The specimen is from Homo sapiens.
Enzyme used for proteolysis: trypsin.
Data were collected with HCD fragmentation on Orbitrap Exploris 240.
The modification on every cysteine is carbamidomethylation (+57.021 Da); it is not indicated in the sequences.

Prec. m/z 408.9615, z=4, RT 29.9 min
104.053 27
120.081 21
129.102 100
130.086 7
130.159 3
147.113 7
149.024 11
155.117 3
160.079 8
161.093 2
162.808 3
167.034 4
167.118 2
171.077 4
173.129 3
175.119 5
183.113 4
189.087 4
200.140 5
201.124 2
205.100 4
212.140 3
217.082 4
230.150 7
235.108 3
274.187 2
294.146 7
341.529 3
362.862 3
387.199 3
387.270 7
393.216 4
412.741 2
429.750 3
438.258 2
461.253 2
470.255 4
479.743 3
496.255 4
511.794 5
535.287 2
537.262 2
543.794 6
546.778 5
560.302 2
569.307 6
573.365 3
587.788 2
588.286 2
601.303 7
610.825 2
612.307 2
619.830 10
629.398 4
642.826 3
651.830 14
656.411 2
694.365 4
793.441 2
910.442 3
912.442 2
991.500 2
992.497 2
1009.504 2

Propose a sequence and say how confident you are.
* AKMTDFDRFKVM[Oxidation]K | 0.99

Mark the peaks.
y1 +K: 147.113
y2 +M[Oxidation]: 294.146
y3 +V: 393.216
y6²⁺ +RFK: 412.741
y7²⁺ +D: 470.255
y8²⁺ +F: 543.794
y8³⁺: 362.862
y9²⁺ +D: 601.303
y10²⁺ +T: 651.830
b2 +AK: 200.140
y1-H2O: 129.102
y1-NH3: 130.086
y2-CH4SO: 230.150
y7-CH4SO²⁺: 438.258
y7-H2O²⁺: 461.253
y8-CH4SO²⁺: 511.794
y8-NH3²⁺: 535.287
y9-CH4SO²⁺: 569.307
y10-CH4SO²⁺: 619.830
y10-H2O²⁺: 642.826
b2-NH3: 183.113
b10-NH3²⁺: 612.307
M immonium: 104.053
F immonium: 120.081

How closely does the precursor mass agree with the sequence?
+0.3 ppm, based on a calculated m/z of 408.9614.

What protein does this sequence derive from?
Large ribosomal subunit protein eL14 (RPL14, P50914), residues 102 to 114.

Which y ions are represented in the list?
y1, y2, y3, y6, y7, y8, y9 and y10.